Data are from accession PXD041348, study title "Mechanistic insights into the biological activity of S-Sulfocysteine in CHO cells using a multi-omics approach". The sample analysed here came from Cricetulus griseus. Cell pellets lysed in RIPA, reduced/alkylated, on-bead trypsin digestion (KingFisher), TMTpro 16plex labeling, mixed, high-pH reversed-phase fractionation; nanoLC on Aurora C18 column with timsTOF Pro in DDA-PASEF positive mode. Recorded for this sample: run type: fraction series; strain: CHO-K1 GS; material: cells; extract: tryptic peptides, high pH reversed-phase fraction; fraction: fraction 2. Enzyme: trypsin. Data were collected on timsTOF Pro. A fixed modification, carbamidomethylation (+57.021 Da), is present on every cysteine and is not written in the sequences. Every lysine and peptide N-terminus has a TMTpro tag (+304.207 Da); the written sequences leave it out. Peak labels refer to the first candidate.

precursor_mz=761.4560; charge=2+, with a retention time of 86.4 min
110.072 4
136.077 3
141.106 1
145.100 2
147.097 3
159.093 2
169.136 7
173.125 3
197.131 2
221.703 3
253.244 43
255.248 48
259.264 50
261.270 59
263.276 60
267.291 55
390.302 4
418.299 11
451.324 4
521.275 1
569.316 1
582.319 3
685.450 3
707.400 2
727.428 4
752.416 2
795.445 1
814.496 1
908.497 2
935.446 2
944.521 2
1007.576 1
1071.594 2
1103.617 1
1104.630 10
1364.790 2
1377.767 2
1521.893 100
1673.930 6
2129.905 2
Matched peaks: {"y1 +K": 451.324, "y5": 908.497, "y6 +V": 1007.576, "y7 +P": 1104.630, "b1 +L": 418.299, "b4 +PVA": 685.450, "b5 +E": 814.496, "b7 +EQ": 1071.594, "a1": 390.302}
Suggested sequence: LPVAEEQK, strong
Mods: only the fixed ones; Explained intensity: 7%; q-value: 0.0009; Order taken from the database: E6-Q7